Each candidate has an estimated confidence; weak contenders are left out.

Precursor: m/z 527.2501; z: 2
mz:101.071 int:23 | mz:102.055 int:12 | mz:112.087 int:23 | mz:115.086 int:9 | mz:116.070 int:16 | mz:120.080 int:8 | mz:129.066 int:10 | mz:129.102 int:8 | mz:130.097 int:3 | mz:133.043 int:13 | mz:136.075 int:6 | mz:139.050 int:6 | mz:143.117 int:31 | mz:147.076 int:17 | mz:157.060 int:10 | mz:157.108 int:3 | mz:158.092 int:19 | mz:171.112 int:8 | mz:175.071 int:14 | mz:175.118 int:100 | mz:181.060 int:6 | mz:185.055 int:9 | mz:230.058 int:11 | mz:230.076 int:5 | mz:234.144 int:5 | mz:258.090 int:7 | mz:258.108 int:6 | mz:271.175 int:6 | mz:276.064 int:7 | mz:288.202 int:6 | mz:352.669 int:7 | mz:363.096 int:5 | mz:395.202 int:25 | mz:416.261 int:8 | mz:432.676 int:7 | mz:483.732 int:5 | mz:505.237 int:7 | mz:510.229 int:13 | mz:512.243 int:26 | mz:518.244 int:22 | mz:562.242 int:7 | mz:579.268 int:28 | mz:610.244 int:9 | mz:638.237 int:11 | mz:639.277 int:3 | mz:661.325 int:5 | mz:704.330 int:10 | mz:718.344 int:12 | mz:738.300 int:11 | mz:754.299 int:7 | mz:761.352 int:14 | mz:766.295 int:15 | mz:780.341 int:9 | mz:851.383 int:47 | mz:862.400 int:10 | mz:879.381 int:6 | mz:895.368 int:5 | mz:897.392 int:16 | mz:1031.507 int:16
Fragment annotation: immonium Q = 101.071, immonium R-NH3 = 112.087, a2+ = 147.076, b2-H2O+ = 157.060, y1-H2O+ = 157.108, y1-NH3+ = 158.092, b2+ = 175.071, y1+ = 175.118, b3-H2O+ = 258.108, y2-NH3+ = 271.175, y2+ = 288.202, y6-NH3++ = 352.669, y3+ = 416.261, y9++ = 483.732, prec-H2O++ = 518.244, a7+ = 610.244, b7+ = 638.237, y6-NH3+ = 704.330, a8+ = 738.300, y7-NH3+ = 761.352, b8+ = 766.295, a9+ = 851.383, y8-NH3+ = 862.400, b9+ = 879.381
Assignment: SSTGPGEQLR with a sodium ion in place of a proton (+21.982 Da) (unlocalised) (good, 90%)

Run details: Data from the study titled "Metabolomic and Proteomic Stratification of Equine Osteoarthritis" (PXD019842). In terms of species, the sample is from Equus caballus. Sample details: material: synovial fluid; extract: ProteoMiner depleted. Proteolysis: trypsin. Tandem mass spectra were obtained on Q Exactive.